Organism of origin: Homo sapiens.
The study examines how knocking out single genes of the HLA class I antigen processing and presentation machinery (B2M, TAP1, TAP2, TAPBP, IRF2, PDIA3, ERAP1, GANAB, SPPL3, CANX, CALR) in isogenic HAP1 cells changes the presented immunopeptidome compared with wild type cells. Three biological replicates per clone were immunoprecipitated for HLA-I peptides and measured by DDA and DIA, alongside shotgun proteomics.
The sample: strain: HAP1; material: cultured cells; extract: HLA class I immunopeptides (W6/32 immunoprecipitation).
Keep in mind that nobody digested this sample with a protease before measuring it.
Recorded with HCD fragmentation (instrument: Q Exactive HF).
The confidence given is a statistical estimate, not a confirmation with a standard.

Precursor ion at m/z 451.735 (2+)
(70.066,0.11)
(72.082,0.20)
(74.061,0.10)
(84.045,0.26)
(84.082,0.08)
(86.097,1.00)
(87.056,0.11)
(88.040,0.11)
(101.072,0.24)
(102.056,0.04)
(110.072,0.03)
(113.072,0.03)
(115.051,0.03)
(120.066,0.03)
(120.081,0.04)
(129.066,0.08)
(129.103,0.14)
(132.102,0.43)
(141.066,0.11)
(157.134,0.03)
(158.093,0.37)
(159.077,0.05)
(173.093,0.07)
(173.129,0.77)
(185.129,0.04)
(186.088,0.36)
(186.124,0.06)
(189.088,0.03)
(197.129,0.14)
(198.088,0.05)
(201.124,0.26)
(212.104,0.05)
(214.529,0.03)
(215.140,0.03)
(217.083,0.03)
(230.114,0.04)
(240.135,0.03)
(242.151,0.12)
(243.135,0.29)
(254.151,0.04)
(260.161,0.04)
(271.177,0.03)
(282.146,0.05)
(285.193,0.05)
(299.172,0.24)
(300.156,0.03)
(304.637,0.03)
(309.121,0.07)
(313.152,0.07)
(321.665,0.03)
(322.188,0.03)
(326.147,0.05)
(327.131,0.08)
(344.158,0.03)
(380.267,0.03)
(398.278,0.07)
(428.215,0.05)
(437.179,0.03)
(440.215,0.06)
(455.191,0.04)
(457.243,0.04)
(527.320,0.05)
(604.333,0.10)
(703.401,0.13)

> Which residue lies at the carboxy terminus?
Leucine or isoleucine (L/I).

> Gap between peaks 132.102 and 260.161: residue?
Between the peaks lies a gap of 128.059, matching glutamine (Q), for which the residue mass is 128.059.

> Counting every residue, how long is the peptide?
Number of residues: 9.

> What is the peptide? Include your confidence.
NAIEGGTQL
Posterior probability: 99%
Runners-up: none close

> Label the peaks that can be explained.
Imm-T (74.06), Imm-E-H2O (84.05), Imm-L/I (86.10), a1 (87.06), Imm-Q (101.07), Imm-E (102.06), internal GG (115.05), y1 (132.10), internal GT-H2O (141.07), internal AI-CO (157.13), a2 (158.09), internal GT (159.08), internal AI (185.13), b2 (186.09), internal TQ-H2O (212.10), internal TQ (230.11), y2-H2O (242.15), y2-NH3 (243.14), y2 (260.16), a3 (271.18), b3-NH3 (282.15), b3 (299.17), internal IEG (300.16), internal GGTQ (344.16), b4 (428.22), y5-H2O (457.24)

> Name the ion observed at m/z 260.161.
You are looking at y2 at m/z 260.161, which corresponds to the last 2 residues (QL), charge 1+.

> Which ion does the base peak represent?
Assignment for m/z 86.097: Imm-L/I, i.e. the immonium ion of leucine or isoleucine.

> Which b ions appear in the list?
b2, b3 and b4.

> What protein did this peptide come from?
H/ACA ribonucleoprotein complex subunit DKC1 (DKC1, O60832), residues 161 to 169.